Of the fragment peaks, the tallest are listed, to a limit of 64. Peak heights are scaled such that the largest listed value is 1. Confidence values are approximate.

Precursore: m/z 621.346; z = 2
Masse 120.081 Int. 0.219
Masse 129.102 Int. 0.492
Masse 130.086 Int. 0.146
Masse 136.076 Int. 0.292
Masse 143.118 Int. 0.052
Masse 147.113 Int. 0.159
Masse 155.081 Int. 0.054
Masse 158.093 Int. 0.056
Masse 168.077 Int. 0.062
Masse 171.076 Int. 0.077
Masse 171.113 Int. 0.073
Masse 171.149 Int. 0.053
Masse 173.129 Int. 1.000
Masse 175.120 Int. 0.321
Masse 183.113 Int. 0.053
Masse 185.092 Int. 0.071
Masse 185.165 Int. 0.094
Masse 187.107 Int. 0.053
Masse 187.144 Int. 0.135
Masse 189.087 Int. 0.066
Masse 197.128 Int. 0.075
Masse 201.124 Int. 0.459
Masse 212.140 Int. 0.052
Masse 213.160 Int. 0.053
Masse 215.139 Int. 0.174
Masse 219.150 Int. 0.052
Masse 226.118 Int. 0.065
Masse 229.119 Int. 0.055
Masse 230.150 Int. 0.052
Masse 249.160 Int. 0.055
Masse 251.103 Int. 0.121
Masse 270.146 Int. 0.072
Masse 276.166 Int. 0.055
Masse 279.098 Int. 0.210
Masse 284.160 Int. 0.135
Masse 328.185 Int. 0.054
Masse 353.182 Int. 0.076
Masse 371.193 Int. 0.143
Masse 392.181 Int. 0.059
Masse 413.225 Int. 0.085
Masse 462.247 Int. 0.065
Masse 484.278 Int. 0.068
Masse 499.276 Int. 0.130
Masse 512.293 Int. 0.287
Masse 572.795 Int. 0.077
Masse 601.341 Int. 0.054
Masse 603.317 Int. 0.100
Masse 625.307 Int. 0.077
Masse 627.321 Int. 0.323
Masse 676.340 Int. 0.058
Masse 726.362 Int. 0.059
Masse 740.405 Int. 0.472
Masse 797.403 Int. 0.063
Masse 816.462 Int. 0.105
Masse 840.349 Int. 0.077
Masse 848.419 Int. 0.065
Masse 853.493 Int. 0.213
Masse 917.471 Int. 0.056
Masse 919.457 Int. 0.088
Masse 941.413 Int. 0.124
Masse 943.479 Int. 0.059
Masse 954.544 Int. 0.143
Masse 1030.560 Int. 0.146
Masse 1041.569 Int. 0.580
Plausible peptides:
* SISTLLDVHTR (99%)
PTMs: none; Monoisotopic mass: 1240.6776 Da; Intensity explained: 54%
Annotated peaks:
173.129  a2
1041.569  y9
740.405  y6
201.124  b2
627.321  y5
175.120  y1
512.293  y4
853.493  y7
215.139  internal TL
371.193  b4-H2O
954.544  y8
187.144  internal TL-CO
413.225  y3
171.076  internal ST-H2O
197.128  internal TL-H2O
270.146  b3-H2O
484.278  b5-H2O
189.087  internal ST
158.093  y1-NH3
276.166  y2
229.119  internal LD
328.185  internal LDV
183.113  b2-H2O

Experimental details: The proteins were cleaved with trypsin. Fragment spectra were generated by HCD and measured on Q Exactive HF.